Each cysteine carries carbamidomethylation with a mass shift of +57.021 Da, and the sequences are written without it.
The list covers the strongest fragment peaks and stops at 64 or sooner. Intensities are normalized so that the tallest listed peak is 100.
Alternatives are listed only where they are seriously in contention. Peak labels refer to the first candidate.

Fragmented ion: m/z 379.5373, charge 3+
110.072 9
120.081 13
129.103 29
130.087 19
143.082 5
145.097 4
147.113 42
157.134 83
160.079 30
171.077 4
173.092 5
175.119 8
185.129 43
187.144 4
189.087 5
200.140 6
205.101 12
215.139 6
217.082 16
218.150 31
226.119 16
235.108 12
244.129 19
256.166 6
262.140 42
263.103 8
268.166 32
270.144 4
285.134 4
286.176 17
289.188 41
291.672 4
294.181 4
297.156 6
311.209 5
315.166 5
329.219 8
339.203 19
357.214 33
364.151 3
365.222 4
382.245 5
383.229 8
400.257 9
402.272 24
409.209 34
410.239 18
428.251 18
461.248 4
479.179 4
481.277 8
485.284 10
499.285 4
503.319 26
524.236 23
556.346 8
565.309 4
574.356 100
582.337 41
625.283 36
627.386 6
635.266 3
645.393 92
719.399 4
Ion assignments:
  110.072 Imm-H
  120.081 Imm-F
  143.082 b(2)
  175.119 y(1)
  291.672 y(5)++
  485.284 y(4)
  565.309 y(5)-NH3
  582.337 y(5)
  719.399 y(6)
Putative peptide: AAQFHPPVNR
Confidence: 0.90
Modified residues: none
Intensity explained: 8%
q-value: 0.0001
Neutral mass: 1135.590 Da
Order not fixed by the main ion series: Q3-F4, P7-N9
Likely interfering peptide: LAATLAAK, 2+, precursor 379.74. Ions: y(1) 147.113, b(2) 185.129, y(2) 218.150, b(3) 256.166, y(3) 289.188, b(4) 357.214, y(4) 402.272, y(5) 503.319, y(6) 574.356, y(7) 645.393

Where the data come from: This sample is of Moorella thermoacetica ATCC 39073 origin. Recorded for this sample: strain: ATCC 39073. Protease used: trypsin. Acquired on Orbitrap Fusion Lumos with HCD.